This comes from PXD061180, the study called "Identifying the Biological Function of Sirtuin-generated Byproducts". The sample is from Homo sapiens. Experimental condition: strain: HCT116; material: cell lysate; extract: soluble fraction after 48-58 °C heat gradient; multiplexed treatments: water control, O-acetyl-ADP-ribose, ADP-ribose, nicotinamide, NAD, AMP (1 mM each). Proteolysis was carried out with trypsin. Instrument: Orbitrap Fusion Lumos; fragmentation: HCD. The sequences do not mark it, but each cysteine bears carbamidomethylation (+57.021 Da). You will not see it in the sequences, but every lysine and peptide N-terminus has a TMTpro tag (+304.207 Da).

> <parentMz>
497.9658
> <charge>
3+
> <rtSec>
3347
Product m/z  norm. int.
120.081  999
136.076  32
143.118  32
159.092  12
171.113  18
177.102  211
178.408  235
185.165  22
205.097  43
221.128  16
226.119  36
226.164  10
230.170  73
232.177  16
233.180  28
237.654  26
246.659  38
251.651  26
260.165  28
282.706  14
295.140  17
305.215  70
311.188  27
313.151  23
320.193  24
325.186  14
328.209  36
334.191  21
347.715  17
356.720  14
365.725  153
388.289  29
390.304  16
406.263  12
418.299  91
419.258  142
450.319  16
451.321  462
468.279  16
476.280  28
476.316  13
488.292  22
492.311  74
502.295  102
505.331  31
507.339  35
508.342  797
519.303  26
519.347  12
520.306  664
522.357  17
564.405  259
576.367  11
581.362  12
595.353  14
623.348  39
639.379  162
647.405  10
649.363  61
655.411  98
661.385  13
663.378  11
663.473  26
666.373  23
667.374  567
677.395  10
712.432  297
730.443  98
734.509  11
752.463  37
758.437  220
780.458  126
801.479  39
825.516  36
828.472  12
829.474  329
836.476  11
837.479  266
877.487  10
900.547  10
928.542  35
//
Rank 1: NTFLGFGK
Reliability: 0.99
Mods: only the fixed ones | Calculated monoisotopic mass: 1490.8742 Da | Error: +0.9 ppm | Matched intensity: 68% | Cleavages seen: 7 of 7 | Source protein: Ubiquitin carboxyl-terminal hydrolase 5 (USP5, P45974) | Protein positions: 48-55 | Cleavage: one end was not made by the enzyme | Order not fixed by the main ion series: none
Fragment assignments:
immonium F	120.081
LG-CO internal	143.118
LG internal	171.113
GF-CO internal	177.102
GF internal	205.097
y1++	226.164
whole tag	305.215
y3++	328.209
y4++	356.720
b1+	419.258
y1+	451.321
a2+	492.311
b2-H2O+	502.295
y2+	508.342
b2+	520.306
a3+	639.379
b3-H2O+	649.363
y3+	655.411
b3+	667.374
y4+	712.432
a4+	752.463
b4+	780.458
y5+	825.516
b5+	837.479